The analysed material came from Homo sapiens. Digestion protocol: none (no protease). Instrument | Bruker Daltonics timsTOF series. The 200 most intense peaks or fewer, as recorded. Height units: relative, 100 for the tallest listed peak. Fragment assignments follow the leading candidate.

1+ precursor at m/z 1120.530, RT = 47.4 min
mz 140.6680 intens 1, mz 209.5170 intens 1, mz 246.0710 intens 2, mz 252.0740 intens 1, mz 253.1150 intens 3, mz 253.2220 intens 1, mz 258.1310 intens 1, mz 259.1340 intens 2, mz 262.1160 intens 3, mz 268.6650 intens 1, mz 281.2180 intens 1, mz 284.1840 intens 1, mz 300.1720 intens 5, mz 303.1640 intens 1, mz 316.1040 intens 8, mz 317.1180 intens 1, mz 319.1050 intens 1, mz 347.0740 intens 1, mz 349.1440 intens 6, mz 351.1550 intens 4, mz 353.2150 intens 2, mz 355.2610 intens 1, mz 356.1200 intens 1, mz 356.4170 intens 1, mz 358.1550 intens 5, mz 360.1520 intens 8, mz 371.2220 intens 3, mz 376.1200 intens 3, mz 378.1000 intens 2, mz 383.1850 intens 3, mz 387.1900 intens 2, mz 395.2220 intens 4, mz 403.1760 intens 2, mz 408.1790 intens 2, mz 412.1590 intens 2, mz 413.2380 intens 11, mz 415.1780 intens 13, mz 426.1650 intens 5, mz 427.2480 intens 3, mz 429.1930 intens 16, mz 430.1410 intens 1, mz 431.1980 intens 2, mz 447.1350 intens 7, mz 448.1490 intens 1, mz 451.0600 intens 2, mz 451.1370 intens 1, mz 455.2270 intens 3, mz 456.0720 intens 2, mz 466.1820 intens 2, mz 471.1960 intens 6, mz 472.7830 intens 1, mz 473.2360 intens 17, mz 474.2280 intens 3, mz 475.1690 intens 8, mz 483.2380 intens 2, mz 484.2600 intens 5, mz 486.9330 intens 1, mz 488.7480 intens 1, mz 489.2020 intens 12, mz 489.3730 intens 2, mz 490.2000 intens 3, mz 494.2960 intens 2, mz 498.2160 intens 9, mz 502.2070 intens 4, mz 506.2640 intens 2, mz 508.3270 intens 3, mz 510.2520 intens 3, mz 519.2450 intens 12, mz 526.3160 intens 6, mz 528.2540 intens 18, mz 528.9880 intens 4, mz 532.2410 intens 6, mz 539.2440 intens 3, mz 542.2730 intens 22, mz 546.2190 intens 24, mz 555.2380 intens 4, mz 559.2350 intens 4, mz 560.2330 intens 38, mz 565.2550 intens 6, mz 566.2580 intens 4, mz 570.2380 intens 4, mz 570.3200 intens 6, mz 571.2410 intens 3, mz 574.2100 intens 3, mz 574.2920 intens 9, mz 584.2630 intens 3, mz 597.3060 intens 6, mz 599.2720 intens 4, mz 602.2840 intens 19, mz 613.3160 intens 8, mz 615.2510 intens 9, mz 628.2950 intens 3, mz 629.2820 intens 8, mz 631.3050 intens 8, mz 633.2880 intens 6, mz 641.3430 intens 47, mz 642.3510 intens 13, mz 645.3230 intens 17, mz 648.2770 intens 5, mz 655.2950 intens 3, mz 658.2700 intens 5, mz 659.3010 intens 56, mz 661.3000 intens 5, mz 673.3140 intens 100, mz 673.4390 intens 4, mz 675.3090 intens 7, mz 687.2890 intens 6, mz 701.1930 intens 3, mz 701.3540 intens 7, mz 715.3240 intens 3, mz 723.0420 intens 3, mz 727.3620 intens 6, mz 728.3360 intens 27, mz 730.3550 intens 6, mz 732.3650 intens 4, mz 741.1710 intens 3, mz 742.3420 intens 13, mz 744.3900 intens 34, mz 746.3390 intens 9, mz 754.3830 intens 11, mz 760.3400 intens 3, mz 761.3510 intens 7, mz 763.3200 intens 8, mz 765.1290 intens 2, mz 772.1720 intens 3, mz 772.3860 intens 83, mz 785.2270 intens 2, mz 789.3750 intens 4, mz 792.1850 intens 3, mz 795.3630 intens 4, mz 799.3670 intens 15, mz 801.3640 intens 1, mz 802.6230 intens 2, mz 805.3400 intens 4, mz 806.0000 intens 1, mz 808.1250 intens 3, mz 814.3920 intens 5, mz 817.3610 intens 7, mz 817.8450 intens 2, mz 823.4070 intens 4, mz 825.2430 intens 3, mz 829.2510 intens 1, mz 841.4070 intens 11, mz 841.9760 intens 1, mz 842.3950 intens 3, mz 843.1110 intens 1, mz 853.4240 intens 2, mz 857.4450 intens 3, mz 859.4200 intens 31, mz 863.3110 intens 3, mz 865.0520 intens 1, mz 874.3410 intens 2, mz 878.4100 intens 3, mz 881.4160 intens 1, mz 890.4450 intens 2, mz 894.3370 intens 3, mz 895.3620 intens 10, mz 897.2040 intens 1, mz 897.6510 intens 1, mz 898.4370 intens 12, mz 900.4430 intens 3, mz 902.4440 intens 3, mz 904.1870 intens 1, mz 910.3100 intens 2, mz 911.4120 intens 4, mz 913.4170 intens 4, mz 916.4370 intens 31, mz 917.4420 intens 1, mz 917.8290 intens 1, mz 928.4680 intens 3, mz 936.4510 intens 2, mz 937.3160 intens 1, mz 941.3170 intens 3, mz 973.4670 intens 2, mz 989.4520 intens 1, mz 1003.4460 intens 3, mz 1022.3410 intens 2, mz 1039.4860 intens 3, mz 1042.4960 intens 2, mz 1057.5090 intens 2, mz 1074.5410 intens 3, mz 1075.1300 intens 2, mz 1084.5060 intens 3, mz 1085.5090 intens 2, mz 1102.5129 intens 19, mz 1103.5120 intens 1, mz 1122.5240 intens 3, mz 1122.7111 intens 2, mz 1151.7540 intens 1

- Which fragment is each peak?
  262.12 y2 +GW, 349.14 y3 +S, 519.25 y5 +AV, 648.28 y6 +E, 763.32 y7 +D, 894.34 y8 +M, 473.24 b4, 602.28 b5 +E, 673.31 b6 +A, 772.39 b7 +V, 859.42 b8 +S, 916.44 b9 +G, 989.45 y9-H2O, 584.26 b5-H2O, 655.30 b6-H2O, 754.38 b7-H2O, 841.41 b8-H2O, 898.44 b9-H2O, 574.29 a5, 645.32 a6, 744.39 a7, 1102.51 p-H2O, 360.15 int. LMD, 387.19 int. EAVS, 415.18 int. DEAV, 489.20 int. LMDE, 490.20 int. LMDE isotope, 917.44 b9 isotope, 1103.51 p-H2O isotope

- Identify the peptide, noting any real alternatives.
  ILMDEAVSGW - secure

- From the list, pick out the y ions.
  y2, y3, y5, y6, y7 and y8.

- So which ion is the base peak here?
  That's b6 at m/z 673.3140, in other words the first 6 residues (ILMDEA), charge 1+.

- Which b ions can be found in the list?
  b4, b5, b6, b7, b8 and b9.

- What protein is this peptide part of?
  Ubiquitin carboxyl-terminal hydrolase 9Y (USP9Y, O00507), residues 132 to 141.